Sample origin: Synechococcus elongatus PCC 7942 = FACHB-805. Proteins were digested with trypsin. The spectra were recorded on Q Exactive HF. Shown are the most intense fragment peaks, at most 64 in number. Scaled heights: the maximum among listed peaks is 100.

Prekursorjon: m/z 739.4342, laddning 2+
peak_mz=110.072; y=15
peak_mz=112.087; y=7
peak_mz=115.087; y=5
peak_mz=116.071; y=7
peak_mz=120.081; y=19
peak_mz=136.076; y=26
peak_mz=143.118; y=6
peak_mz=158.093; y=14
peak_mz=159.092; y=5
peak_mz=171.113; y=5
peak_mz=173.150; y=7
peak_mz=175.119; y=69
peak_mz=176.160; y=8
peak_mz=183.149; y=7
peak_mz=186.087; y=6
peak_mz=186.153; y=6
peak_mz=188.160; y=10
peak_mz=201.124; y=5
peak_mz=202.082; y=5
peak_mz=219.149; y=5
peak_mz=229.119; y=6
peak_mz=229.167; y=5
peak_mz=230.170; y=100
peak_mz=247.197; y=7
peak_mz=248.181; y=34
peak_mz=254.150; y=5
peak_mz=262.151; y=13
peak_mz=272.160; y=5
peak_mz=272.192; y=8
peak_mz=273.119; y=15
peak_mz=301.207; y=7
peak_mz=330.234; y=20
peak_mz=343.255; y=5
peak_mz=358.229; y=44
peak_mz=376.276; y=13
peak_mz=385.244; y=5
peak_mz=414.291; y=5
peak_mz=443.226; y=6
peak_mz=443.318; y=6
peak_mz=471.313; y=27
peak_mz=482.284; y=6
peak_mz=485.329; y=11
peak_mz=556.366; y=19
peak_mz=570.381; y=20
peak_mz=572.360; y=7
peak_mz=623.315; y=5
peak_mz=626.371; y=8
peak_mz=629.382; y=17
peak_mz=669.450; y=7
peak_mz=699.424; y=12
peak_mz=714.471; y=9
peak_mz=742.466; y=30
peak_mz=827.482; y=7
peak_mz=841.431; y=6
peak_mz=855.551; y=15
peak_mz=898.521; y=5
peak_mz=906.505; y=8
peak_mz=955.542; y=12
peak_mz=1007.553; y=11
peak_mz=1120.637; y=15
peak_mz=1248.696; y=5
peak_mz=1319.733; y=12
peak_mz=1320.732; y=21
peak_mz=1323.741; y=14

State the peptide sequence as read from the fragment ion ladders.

The precursor at m/z 739.4342 with charge 2+ has a neutral mass of 1476.854 Da.

From a start of water plus a proton (19.018), the y ions read from the C-terminal end:
y1 175.119: +156.101 = R
y 623.315: +448.196 = a gap of unknown composition
y 906.505: +283.190 = a gap of unknown composition
y 1007.553: +101.048 = T
y 1120.637: +113.084 = L/I
Step from the final y ion to the whole peptide (MH+): 357.22 = Q with the terminal +229.16

b ions read from the N-terminal end; the starting point is a proton (1.007):
b1 358.229: +357.222 = Q with the terminal +229.16
b2 471.313: +113.084 = L/I
b3 572.360: +101.047 = T
b4 629.382: +57.022 = G
b5 742.466: +113.084 = L/I
b6 855.551: +113.085 = L/I

Reading, N- to C-terminus: [TMT6plex]-QLTGLL<448.196>R (unresolved stretches are given as masses). L stands for leucine or isoleucine, which have the same mass.

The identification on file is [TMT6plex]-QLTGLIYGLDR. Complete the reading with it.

448.196 Da is YGLD, whose residues add up to 448.196.
The peptide's calculated mass is 1476.850 Da.

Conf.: 0.99
Ions assigned:
ion	m/z
y1	175.119
y5	623.315
y8	906.505
y9	1007.553
y10	1120.637
b1	358.229
b2	471.313
b3	572.360
b4	629.382
b5	742.466
b6	855.551
y1-17	158.093
y2-17	273.119
y4-17	443.226
a1	330.234
a2	443.318
a5	714.471
int LTG-18	254.150
int LTG	272.160
int LTGL	385.244
imm. R-17	112.087
imm. Y	136.076
intact tag	230.170